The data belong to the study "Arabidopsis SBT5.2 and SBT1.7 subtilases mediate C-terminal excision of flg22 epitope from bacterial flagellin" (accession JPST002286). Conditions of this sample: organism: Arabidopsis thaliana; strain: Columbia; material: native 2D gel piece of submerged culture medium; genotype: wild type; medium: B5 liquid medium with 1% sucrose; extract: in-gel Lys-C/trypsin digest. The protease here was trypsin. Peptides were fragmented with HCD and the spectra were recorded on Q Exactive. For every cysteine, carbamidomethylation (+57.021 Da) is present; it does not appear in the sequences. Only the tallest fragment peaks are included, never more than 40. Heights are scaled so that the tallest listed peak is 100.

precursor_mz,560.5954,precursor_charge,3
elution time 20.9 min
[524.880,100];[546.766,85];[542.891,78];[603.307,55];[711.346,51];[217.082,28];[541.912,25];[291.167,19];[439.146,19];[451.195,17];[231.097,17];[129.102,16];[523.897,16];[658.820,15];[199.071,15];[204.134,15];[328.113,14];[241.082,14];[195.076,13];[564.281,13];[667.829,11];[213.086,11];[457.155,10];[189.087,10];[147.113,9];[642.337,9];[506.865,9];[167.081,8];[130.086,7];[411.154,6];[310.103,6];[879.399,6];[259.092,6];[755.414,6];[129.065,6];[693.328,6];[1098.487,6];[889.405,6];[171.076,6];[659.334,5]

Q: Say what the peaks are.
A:
ion	m/z
y1+	147.113
y2+	204.134
y3+	291.167
y4+	451.195
y5+	564.281
y6+	693.328
y7+	879.399
y9++	546.766
y10++	603.307
y11++	667.829
y12++	711.346
b2+	259.092
y1-H2O+	129.102
y1-NH3+	130.086
y11-H2O++	658.820
b2-H2O+	241.082
b3-H2O+	328.113
b4-H2O+	457.155
b9-H2O+	1098.487
a2+	231.097
internal-ES-CO	189.087
internal-ES-H2O	199.071
internal-ES	217.082

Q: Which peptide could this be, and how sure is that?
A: EESEIGRWELCSGK
Probability correct: 99%

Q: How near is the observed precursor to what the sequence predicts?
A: Theory gives m/z 560.5946; the error is then +1.4 ppm.

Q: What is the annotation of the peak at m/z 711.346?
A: You are looking at y12++ at m/z 711.346, which corresponds to the last 12 residues (SEIGRWELCSGK), charge 2+.

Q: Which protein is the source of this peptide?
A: Serine carboxypeptidase-like 20 (SCPL20, Q8L7B2, Arabidopsis thaliana), residues 376 to 389; it is shared, with other genes numbering 4.

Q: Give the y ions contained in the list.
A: y1, y2, y3, y4, y5, y6, y7, y9, y10, y11 and y12.